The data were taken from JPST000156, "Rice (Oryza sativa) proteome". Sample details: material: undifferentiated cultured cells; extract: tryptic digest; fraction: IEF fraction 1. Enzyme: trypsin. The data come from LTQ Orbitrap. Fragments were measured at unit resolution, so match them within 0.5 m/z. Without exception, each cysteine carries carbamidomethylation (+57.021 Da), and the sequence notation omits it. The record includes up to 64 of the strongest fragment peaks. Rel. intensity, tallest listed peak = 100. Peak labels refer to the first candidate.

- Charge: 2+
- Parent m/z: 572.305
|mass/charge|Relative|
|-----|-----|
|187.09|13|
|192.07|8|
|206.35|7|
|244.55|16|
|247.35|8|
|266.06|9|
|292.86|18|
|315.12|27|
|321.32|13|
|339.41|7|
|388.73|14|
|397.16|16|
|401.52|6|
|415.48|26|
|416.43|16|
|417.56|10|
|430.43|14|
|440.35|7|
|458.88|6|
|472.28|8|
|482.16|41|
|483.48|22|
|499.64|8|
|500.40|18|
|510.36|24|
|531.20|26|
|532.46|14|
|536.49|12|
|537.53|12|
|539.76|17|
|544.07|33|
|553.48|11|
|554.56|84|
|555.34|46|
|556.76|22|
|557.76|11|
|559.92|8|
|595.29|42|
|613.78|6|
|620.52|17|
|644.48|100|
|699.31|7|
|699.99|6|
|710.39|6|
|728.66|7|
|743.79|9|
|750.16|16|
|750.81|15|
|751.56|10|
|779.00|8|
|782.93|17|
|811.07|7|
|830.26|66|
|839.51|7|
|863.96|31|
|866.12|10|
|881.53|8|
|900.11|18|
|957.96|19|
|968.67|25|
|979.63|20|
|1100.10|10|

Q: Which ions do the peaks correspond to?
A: y(3) (315.12) | b(4)-18 (482.16) | b(4) (500.40) | y(5) (531.20) | b(5)-18 (595.29) | y(6) (644.48) | b(6)-18 (710.39) | y(7) (830.26) | b(9)-18 (979.63)

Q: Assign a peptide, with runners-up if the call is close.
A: EALWLDTAPK - 99%

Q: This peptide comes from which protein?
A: Uncharacterized protein (OsJ_04758, B9EWG1), residues 294 to 303 (shared; other genes: 2).